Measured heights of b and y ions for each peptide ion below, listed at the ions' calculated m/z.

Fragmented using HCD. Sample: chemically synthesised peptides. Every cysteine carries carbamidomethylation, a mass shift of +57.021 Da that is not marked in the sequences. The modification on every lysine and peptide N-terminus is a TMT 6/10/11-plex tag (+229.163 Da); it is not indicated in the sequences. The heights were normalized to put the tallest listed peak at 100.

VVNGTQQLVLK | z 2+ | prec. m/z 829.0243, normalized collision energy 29
```text
329.2386,"91" b1
376.2757,"100" y1
428.3070,"70" b2
489.3598,"87" y2
542.3500,"38" b3
588.4282,"42" y3
599.3714,"14" b4
664.9086,"7" y10^2
700.4191,"22" b5
956.5363,"27" b7
1058.6771,"12" y7
1069.6204,"29" b8
1115.6986,"25" y8
1168.6887,"61" b9
1229.7415,"49" y9
1281.7728,"43" b10
1328.8099,"52" y10
```

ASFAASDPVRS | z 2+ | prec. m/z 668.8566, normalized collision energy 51
```text
262.1510,"22" y2
301.2073,"60" b1
361.2194,"4" y3
388.2393,"65" b2
458.2722,"100" y4
535.3077,"43" b3
606.3448,"35" b4
677.3820,"10" b5
764.4140,"3" b6
879.4410,"8" b7
```

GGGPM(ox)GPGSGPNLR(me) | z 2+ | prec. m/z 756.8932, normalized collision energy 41
```text
189.1346,"100" y1
287.1917,"37" b1
302.2187,"13" y2
344.2131,"34" b2
401.2346,"86" b3
498.2874,"16" b4
513.3143,"15" y4
570.3358,"40" y5
645.3228,"20" b5
657.3679,"11" y6
702.3442,"20" b6
714.3893,"6" y7
811.4421,"35" y8
868.4636,"50" y9
943.4505,"6" b9
1000.4719,"7" b10
```

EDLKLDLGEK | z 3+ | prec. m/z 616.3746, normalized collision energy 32
```text
359.2128,"4" b1
376.2757,"9" y1
472.7945,"7" b4^2
474.2397,"20" b2
505.3183,"2" y2
529.3365,"8" b5^2
562.3398,"11" y3
586.8500,"100" b6^2
630.9000,"4" y7^2
643.3920,"9" b7^2
671.9028,"3" b8^2
675.4238,"46" y4
687.4421,"30" y8^2
736.4241,"8" b9^2
744.9555,"8" y9^2
790.4508,"6" y5
903.5349,"4" y6
1172.6927,"1" b6
```

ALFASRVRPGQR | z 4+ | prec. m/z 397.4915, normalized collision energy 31
```text
175.1190,"18" y1
229.1295,"9" y4^2
301.2073,"48" b1
303.1775,"2" y2
307.1801,"1" y5^2
319.1897,"3" y8^3
342.8687,"2" y9^3
356.7143,"14" y6^2
360.1990,"8" y3
377.5714,"18" b8^3
391.8915,"4" y10^3
414.2914,"100" b2
428.9294,"4" b10^3
429.5862,"12" y11^3
438.2687,"5" b6^2
457.2518,"35" y4
471.6156,"12" b11^3
478.2809,"39" y8^2
487.8029,"2" b7^2
513.7994,"5" y9^2
561.3598,"36" b3
587.3336,"6" y10^2
632.3969,"6" b4
642.8906,"1" b10^2
643.8757,"6" y11^2
706.9198,"1" b11^2
719.4290,"1" b5
```

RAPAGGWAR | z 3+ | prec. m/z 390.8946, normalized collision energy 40
```text
175.1190,"100" y1
193.6393,"36" b1^2
246.1561,"13" y2
341.7135,"4" b5^2
357.6877,"4" y7^2
370.2242,"15" b6^2
386.2713,"6" b1
432.2354,"7" y3
457.3084,"2" b2
463.2639,"12" b7^2
489.2568,"9" y4
498.7825,"4" b8^2
546.2783,"38" y5
617.3154,"19" y6
714.3682,"18" y7
739.4412,"9" b6
785.4053,"7" y8
```